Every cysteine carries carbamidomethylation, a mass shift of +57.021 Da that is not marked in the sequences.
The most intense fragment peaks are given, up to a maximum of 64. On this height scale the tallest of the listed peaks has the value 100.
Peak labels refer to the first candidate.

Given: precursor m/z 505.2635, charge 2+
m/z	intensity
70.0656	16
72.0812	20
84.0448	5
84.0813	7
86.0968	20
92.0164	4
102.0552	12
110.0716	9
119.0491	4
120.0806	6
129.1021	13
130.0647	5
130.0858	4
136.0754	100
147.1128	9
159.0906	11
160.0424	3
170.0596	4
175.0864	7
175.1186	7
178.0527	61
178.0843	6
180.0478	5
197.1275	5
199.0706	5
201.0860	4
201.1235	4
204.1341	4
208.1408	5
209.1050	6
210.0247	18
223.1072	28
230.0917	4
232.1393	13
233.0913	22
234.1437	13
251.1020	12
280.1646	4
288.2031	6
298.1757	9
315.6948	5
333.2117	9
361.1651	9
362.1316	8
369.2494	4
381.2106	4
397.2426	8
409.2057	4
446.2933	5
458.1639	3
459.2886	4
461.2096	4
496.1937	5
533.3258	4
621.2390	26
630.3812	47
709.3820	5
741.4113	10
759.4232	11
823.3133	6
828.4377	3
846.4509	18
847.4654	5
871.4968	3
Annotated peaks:
147.1128: y1
234.1437: y2
333.2117: y3
446.2933: y4
533.3258: y5
630.3812: y6
315.6948: y6(2+)
759.4232: y7
846.4509: y8
251.1020: b2
129.1021: y1-H2O
130.0858: y1-NH3
741.4113: y7-H2O
828.4377: y8-H2O
233.0913: b2-H2O
362.1316: b3-H2O
223.1072: a2
201.1235: internal SL
280.1646: internal PSL-H2O
298.1757: internal PSL
397.2426: internal PSLV
70.0656: imm(P)
72.0812: imm(V)
84.0448: imm(E-H2O)
84.0813: imm(K-NH3)
86.0968: imm(L/I)
102.0552: imm(E)
136.0754: imm(Y)
Peptide candidates:
1. YSEPSLVSK, probability 99%
Molecular formula: C45H72N10O16 | Calculated mass: 1008.5128 Da | Precursor mass error: -0.3 ppm | Intensity explained: 60% | Source protein: DNA topoisomerase 1 (topA, A0A9R0P769) | Taxon: Amycolatopsis mediterranei | Residues whose order the peaks leave open: none

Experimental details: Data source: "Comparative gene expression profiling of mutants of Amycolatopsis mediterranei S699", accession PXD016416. The sample originates from Amycolatopsis mediterranei S699. Sample details: material: cells. Proteins were subjected to digestion with trypsin. Instrument of acquisition: Q Exactive.